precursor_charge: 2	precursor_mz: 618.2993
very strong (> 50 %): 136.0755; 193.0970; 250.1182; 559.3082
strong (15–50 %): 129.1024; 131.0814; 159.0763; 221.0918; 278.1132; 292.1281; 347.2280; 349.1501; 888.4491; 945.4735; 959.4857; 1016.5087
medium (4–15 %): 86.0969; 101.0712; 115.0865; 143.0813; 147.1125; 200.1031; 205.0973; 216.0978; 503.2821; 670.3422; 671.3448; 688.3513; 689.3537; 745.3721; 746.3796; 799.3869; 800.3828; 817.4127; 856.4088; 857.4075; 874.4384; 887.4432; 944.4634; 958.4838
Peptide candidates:
1. (cam)-GYAAQEPDSLK, probability 0.70
2. anything else, probability 0.30
Neutral mass: 1234.584 Da
Identified fragments: 147.1125 y1+, 347.2280 y3+, 559.3082 y5+, 688.3513 y6+, 887.4432 y8+, 958.4838 y9+, 278.1132 b2+, 349.1501 b3+, 129.1024 y1-H2O+, 670.3422 y6-H2O+, 799.3869 y7-NH3+, 250.1182 a2+, 115.0865 int AA-CO, 143.0813 int AA, 200.1031 int AQ, 86.0969 imm(L/I), 101.0712 imm(Q), 136.0755 imm(Y)

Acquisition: Organism: Amycolatopsis mediterranei S699. Proteolytic enzyme: trypsin. Instrument: Q Exactive.